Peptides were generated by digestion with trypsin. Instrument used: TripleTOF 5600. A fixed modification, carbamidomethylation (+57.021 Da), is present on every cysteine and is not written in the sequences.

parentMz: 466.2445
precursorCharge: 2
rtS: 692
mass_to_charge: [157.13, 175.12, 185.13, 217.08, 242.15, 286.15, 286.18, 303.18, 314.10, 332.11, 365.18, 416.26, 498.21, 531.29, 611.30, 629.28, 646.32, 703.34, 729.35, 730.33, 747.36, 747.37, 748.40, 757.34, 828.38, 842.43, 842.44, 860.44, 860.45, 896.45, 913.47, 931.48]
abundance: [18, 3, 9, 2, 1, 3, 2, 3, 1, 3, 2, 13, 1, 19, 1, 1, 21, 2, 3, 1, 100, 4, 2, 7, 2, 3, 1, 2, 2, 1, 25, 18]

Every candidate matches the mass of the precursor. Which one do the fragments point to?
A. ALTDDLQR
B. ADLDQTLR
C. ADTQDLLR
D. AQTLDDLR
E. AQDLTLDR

Candidate A: ALTDDLQR. Tally of matched b and y ions: 9 for A, 2 for B, 2 for C, 2 for D and 2 for E.

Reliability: almost certain, 99%
Peak labels: 157.13 a_2; 175.12 y_1; 185.13 b_2; 217.08 internal TD; 242.15 internal LQ; 286.15 y_2-NH3; 286.18 b_3; 303.18 y_2; 314.10 internal TDD-H2O; 332.11 internal TDD; 365.18 y_6-H2O 2+; 416.26 y_3; 498.21 b_5-H2O; 531.29 y_4; 611.30 b_6-H2O; 629.28 y_5-NH3; 646.32 y_5; 729.35 y_6-H2O; 730.33 y_6-NH3; 747.36 y_6; 842.43 y_7-H2O; 860.45 y_7; 931.48 parent